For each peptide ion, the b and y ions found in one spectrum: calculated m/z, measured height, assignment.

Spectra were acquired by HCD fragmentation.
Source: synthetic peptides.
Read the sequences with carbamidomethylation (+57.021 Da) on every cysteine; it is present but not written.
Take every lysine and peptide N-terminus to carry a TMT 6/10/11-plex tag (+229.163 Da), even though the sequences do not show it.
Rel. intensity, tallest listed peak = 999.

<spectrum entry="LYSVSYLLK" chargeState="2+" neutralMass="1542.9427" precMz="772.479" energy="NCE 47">
<msms>
  <peak mz="343.254" intensity="999" ann="b1"/>
  <peak mz="376.276" intensity="539" ann="y1"/>
  <peak mz="489.360" intensity="240" ann="y2"/>
  <peak mz="506.318" intensity="440" ann="b2"/>
  <peak mz="593.350" intensity="490" ann="b3"/>
  <peak mz="602.444" intensity="100" ann="y3"/>
  <peak mz="692.418" intensity="160" ann="b4"/>
  <peak mz="765.507" intensity="40" ann="y4"/>
  <peak mz="779.450" intensity="230" ann="b5"/>
  <peak mz="852.539" intensity="40" ann="y5"/>
  <peak mz="942.513" intensity="50" ann="b6"/>
  <peak mz="1055.597" intensity="20" ann="b7"/>
</msms>
</spectrum>

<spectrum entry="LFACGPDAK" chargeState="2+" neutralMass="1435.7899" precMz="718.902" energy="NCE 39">
<msms>
  <peak mz="343.254" intensity="709" ann="b1"/>
  <peak mz="376.276" intensity="320" ann="y1"/>
  <peak mz="447.313" intensity="999" ann="y2"/>
  <peak mz="490.323" intensity="480" ann="b2"/>
  <peak mz="561.360" intensity="310" ann="b3"/>
  <peak mz="659.393" intensity="240" ann="y4"/>
  <peak mz="716.414" intensity="330" ann="y5"/>
  <peak mz="721.390" intensity="250" ann="b4"/>
  <peak mz="778.412" intensity="130" ann="b5"/>
  <peak mz="947.482" intensity="260" ann="y7"/>
  <peak mz="990.492" intensity="370" ann="b7"/>
  <peak mz="1061.529" intensity="70" ann="b8"/>
  <peak mz="1094.550" intensity="280" ann="y8"/>
</msms>
</spectrum>

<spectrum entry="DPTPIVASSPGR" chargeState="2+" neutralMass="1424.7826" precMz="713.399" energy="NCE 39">
<msms>
  <peak mz="175.119" intensity="120" ann="y1"/>
  <peak mz="329.193" intensity="130" ann="y3"/>
  <peak mz="345.197" intensity="999" ann="b1"/>
  <peak mz="416.225" intensity="40" ann="y4"/>
  <peak mz="442.250" intensity="60" ann="b2"/>
  <peak mz="503.257" intensity="50" ann="y5"/>
  <peak mz="543.298" intensity="140" ann="b3"/>
  <peak mz="574.294" intensity="70" ann="y6"/>
  <peak mz="673.363" intensity="70" ann="y7"/>
  <peak mz="753.434" intensity="120" ann="b5"/>
  <peak mz="786.447" intensity="20" ann="y8"/>
  <peak mz="852.503" intensity="50" ann="b6"/>
  <peak mz="883.500" intensity="130" ann="y9"/>
  <peak mz="923.540" intensity="30" ann="b7"/>
  <peak mz="984.547" intensity="20" ann="y10"/>
  <peak mz="1010.572" intensity="20" ann="b8"/>
  <peak mz="1081.600" intensity="440" ann="y11"/>
  <peak mz="1097.604" intensity="20" ann="b9"/>
</msms>
</spectrum>

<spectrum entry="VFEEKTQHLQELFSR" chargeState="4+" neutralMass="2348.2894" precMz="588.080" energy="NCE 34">
<msms>
  <peak mz="175.119" intensity="90" ann="y1"/>
  <peak mz="262.151" intensity="40" ann="y2"/>
  <peak mz="329.239" intensity="70" ann="b1"/>
  <peak mz="409.219" intensity="90" ann="y3"/>
  <peak mz="446.748" intensity="10" ann="y7^2+"/>
  <peak mz="476.307" intensity="60" ann="b2"/>
  <peak mz="486.610" intensity="190" ann="b8^3+"/>
  <peak mz="515.277" intensity="90" ann="y8^2+"/>
  <peak mz="522.303" intensity="180" ann="y4"/>
  <peak mz="524.305" intensity="60" ann="b9^3+"/>
  <peak mz="546.329" intensity="240" ann="b5^2+"/>
  <peak mz="566.991" intensity="90" ann="b10^3+"/>
  <peak mz="579.307" intensity="20" ann="y9^2+"/>
  <peak mz="596.853" intensity="240" ann="b6^2+"/>
  <peak mz="605.350" intensity="160" ann="b3"/>
  <peak mz="610.005" intensity="90" ann="b11^3+"/>
  <peak mz="647.700" intensity="20" ann="b12^3+"/>
  <peak mz="651.346" intensity="300" ann="y5"/>
  <peak mz="660.882" intensity="999" ann="b7^2+"/>
  <peak mz="674.360" intensity="30" ann="y14^3+"/>
  <peak mz="725.733" intensity="30" ann="b14^3+"/>
  <peak mz="729.411" intensity="260" ann="b8^2+"/>
  <peak mz="734.392" intensity="40" ann="b4"/>
  <peak mz="779.405" intensity="529" ann="y6"/>
  <peak mz="785.953" intensity="30" ann="b9^2+"/>
  <peak mz="808.460" intensity="10" ann="y11^2+"/>
  <peak mz="892.489" intensity="260" ann="y7"/>
  <peak mz="1011.036" intensity="20" ann="y14^2+"/>
  <peak mz="1029.548" intensity="70" ann="y8"/>
  <peak mz="1157.606" intensity="10" ann="y9"/>
  <peak mz="1320.756" intensity="10" ann="b7"/>
</msms>
</spectrum>

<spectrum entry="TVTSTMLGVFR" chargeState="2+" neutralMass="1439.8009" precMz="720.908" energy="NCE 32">
<msms>
  <peak mz="175.119" intensity="999" ann="y1"/>
  <peak mz="331.218" intensity="999" ann="b1"/>
  <peak mz="430.286" intensity="666" ann="b2"/>
  <peak mz="719.414" intensity="333" ann="b5"/>
  <peak mz="850.454" intensity="666" ann="b6"/>
  <peak mz="910.482" intensity="333" ann="y8"/>
  <peak mz="963.538" intensity="333" ann="b7"/>
  <peak mz="1011.529" intensity="999" ann="y9"/>
  <peak mz="1020.560" intensity="999" ann="b8"/>
  <peak mz="1110.598" intensity="666" ann="y10"/>
  <peak mz="1119.628" intensity="666" ann="b9"/>
</msms>
</spectrum>

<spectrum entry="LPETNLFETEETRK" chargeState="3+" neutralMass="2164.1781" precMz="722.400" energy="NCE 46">
<msms>
  <peak mz="266.692" intensity="30" ann="y2^2+"/>
  <peak mz="317.216" intensity="140" ann="y3^2+"/>
  <peak mz="343.254" intensity="999" ann="b1"/>
  <peak mz="376.276" intensity="599" ann="y1"/>
  <peak mz="381.737" intensity="50" ann="y4^2+"/>
  <peak mz="440.307" intensity="30" ann="b2"/>
  <peak mz="446.258" intensity="20" ann="y5^2+"/>
  <peak mz="496.782" intensity="100" ann="y6^2+"/>
  <peak mz="532.377" intensity="40" ann="y2"/>
  <peak mz="561.304" intensity="20" ann="y7^2+"/>
  <peak mz="569.350" intensity="310" ann="b3"/>
  <peak mz="633.424" intensity="180" ann="y3"/>
  <peak mz="634.838" intensity="40" ann="y8^2+"/>
  <peak mz="670.397" intensity="190" ann="b4"/>
  <peak mz="691.380" intensity="40" ann="y9^2+"/>
  <peak mz="748.401" intensity="20" ann="y10^2+"/>
  <peak mz="762.467" intensity="80" ann="y4"/>
  <peak mz="784.440" intensity="470" ann="b5"/>
  <peak mz="798.925" intensity="30" ann="y11^2+"/>
  <peak mz="863.446" intensity="20" ann="y12^2+"/>
  <peak mz="891.510" intensity="40" ann="y5"/>
  <peak mz="897.524" intensity="120" ann="b6"/>
  <peak mz="911.973" intensity="40" ann="y13^2+"/>
  <peak mz="992.557" intensity="110" ann="y6"/>
  <peak mz="1044.593" intensity="20" ann="b7"/>
  <peak mz="1121.600" intensity="110" ann="y7"/>
  <peak mz="1268.668" intensity="160" ann="y8"/>
  <peak mz="1381.752" intensity="40" ann="y9"/>
  <peak mz="1495.795" intensity="20" ann="y10"/>
  <peak mz="1596.843" intensity="20" ann="y11"/>
  <peak mz="1725.886" intensity="20" ann="y12"/>
</msms>
</spectrum>

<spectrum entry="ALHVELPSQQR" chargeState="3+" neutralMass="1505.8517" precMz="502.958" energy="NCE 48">
<msms>
  <peak mz="175.119" intensity="140" ann="y1"/>
  <peak mz="276.179" intensity="180" ann="b3^2+"/>
  <peak mz="301.207" intensity="839" ann="b1"/>
  <peak mz="303.178" intensity="30" ann="y2"/>
  <peak mz="390.234" intensity="10" ann="b5^2+"/>
  <peak mz="414.291" intensity="999" ann="b2"/>
  <peak mz="431.236" intensity="20" ann="y3"/>
  <peak mz="518.268" intensity="80" ann="y4"/>
  <peak mz="551.350" intensity="250" ann="b3"/>
  <peak mz="615.321" intensity="130" ann="y5"/>
  <peak mz="650.419" intensity="10" ann="b4"/>
  <peak mz="728.405" intensity="20" ann="y6"/>
  <peak mz="857.448" intensity="10" ann="y7"/>
</msms>
</spectrum>

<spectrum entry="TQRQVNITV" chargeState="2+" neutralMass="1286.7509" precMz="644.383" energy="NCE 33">
<msms>
  <peak mz="118.086" intensity="10" ann="y1"/>
  <peak mz="219.134" intensity="320" ann="y2"/>
  <peak mz="331.218" intensity="60" ann="b1"/>
  <peak mz="332.218" intensity="30" ann="y3"/>
  <peak mz="372.222" intensity="80" ann="b4^2+"/>
  <peak mz="421.756" intensity="100" ann="b5^2+"/>
  <peak mz="459.276" intensity="30" ann="b2"/>
  <peak mz="478.777" intensity="859" ann="b6^2+"/>
  <peak mz="479.277" intensity="320" ann="y8^2+"/>
  <peak mz="535.319" intensity="749" ann="b7^2+"/>
  <peak mz="585.843" intensity="999" ann="b8^2+"/>
  <peak mz="615.378" intensity="60" ann="b3"/>
  <peak mz="743.436" intensity="20" ann="b4"/>
  <peak mz="829.489" intensity="20" ann="y7"/>
  <peak mz="842.505" intensity="70" ann="b5"/>
  <peak mz="956.547" intensity="140" ann="b6"/>
  <peak mz="957.548" intensity="90" ann="y8"/>
  <peak mz="1069.632" intensity="110" ann="b7"/>
  <peak mz="1170.679" intensity="20" ann="b8"/>
</msms>
</spectrum>

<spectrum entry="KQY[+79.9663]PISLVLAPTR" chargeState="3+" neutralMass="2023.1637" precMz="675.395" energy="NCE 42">
<msms>
  <peak mz="175.119" intensity="629" ann="y1"/>
  <peak mz="276.167" intensity="40" ann="y2"/>
  <peak mz="294.218" intensity="350" ann="b1^2+"/>
  <peak mz="358.247" intensity="999" ann="b2^2+"/>
  <peak mz="373.219" intensity="490" ann="y3"/>
  <peak mz="444.257" intensity="450" ann="y4"/>
  <peak mz="479.762" intensity="829" ann="b3^2+"/>
  <peak mz="528.288" intensity="180" ann="b4^2+"/>
  <peak mz="557.341" intensity="569" ann="y5"/>
  <peak mz="584.830" intensity="360" ann="b5^2+"/>
  <peak mz="587.428" intensity="180" ann="b1"/>
  <peak mz="628.346" intensity="280" ann="b6^2+"/>
  <peak mz="656.409" intensity="390" ann="y6"/>
  <peak mz="684.888" intensity="260" ann="b7^2+"/>
  <peak mz="715.487" intensity="120" ann="b2"/>
  <peak mz="734.422" intensity="260" ann="b8^2+"/>
  <peak mz="769.493" intensity="250" ann="y7"/>
  <peak mz="790.964" intensity="50" ann="b9^2+"/>
  <peak mz="856.525" intensity="599" ann="y8"/>
  <peak mz="925.533" intensity="100" ann="b12^2+"/>
  <peak mz="958.516" intensity="50" ann="b3"/>
  <peak mz="969.609" intensity="140" ann="y9"/>
  <peak mz="1066.662" intensity="460" ann="y10"/>
  <peak mz="1309.692" intensity="40" ann="y11"/>
</msms>
</spectrum>